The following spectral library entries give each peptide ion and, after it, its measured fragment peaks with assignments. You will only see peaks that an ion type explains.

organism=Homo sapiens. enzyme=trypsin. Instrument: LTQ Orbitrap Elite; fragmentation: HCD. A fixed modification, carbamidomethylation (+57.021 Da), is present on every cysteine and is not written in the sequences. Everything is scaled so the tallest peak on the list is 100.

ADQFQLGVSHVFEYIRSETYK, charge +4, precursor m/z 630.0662
120.08 96 F immonium
129.10 40 y1-H2O
130.09 27 y1-NH3
136.08 39 Y immonium
147.11 34 y1
159.08 44 a2
187.07 66 b2
209.14 7 internal HV-CO
225.10 23 internal SH
237.13 9 internal HV
244.09 41 internal DQ
248.14 18 internal QF-CO
276.13 66 internal QF
298.10 6 b3-NH3
310.18 15 y2
315.13 36 b3
324.16 21 internal VSH
381.19 9 internal GVSH
411.22 12 y3
440.23 6 y7-NH3++
462.20 6 b4
524.60 10 y12+++
530.28 17 y8++
553.61 29 y13+++
594.80 7 y9++
605.64 54 y15+++
643.33 31 y16+++
668.33 47 y10++
717.87 41 y11++
766.38 10 y6-NH3
783.40 8 y6
786.39 34 y12++
821.41 10 y13-NH3++
829.91 64 y13++
879.45 15 y14++
896.48 6 y7
907.96 100 y15++
955.49 8 y16-H2O++
955.98 9 y16-NH3++
964.50 49 y16++
965.00 68 y16++ 13C
1020.02 21 y17-NH3++
1028.52 9 y17++
1059.54 16 y8
1188.59 19 y9
1318.63 8 y10-NH3
1335.66 52 y10
1434.71 22 y11
Confidence: very high, 99%

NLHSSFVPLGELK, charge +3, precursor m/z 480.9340
120.08 100 F immonium
129.10 8 y1-H2O
130.09 5 y1-NH3
147.11 9 y1
171.11 2 internal LG
183.15 5 internal PL-CO
211.14 3 internal PL
260.20 5 y2
268.17 2 internal PLG
300.16 5 internal LGE
328.70 12 y6++
347.18 2 b3-H2O
365.19 5 b3
397.21 9 internal PLGE
446.26 8 y4
452.22 2 b4
489.27 3 b9-H2O++
510.29 2 internal PLGEL
521.24 6 b5-H2O
522.24 3 b5-NH3
539.26 4 b5
559.34 7 y5
656.40 22 y6
658.33 3 a6
668.30 12 b6-H2O
686.32 8 b6
Confidence: very high, 99%

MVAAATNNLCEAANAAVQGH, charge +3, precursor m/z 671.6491
133.04 35 C(cam) immonium
143.08 10 internal AA
143.12 4 internal VA-CO
156.08 48 y1
171.11 6 internal VA
173.09 7 internal AT
186.09 17 internal AN
203.12 100 a2
213.10 49 y2
216.10 6 internal TN
229.09 8 internal NN
231.12 58 b2
242.15 5 internal VAA
257.12 20 internal AAN
262.09 9 internal CE-CO
283.14 5 y6-NH3++
290.08 21 internal CE
302.15 32 b3
323.15 17 y3-H2O
324.13 28 y3-NH3
328.16 11 internal AANA
330.14 5 internal TNN
341.16 46 y3
356.19 8 internal NAAV
361.12 13 internal CEA
373.19 14 b4
401.17 6 internal ATNN
416.23 5 a5
440.23 44 y4
443.22 4 internal TNNL
444.23 19 b5
511.26 40 y5
527.26 10 b6-H2O
545.27 6 b6
582.30 30 y6
641.31 6 b7-H2O
659.31 8 b7
679.31 6 y7-NH3
696.35 47 y7
750.35 6 y8-NH3
755.36 5 b8-H2O
756.34 14 b8-NH3
767.38 30 y8
773.36 34 b8
838.41 31 y9
869.42 8 b9-NH3
886.44 17 b9
950.43 8 y10-NH3
967.46 21 y10
1046.47 4 b10
1110.45 7 y11-NH3
1127.49 24 y11
1175.51 4 b11
1240.59 5 y12
Confidence: very high, 99%

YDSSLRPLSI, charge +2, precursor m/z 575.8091
132.10 9 y1
136.08 100 Y immonium
183.15 6 internal PL-CO
201.12 7 y2-H2O
211.14 5 internal PL
219.14 9 y2
251.10 25 a2
279.10 22 b2
280.16 3 internal PLS-H2O
298.18 7 internal PLS
366.13 4 b3
429.27 7 y4
444.26 5 internal SSLR
585.37 10 y5
698.46 12 y6
722.34 9 b6
785.49 16 y7
819.41 3 b7
872.52 71 y8
969.54 5 y9-H2O
987.54 35 y9
1001.51 3 b9-H2O
1019.52 6 b9
Confidence: very high, 99%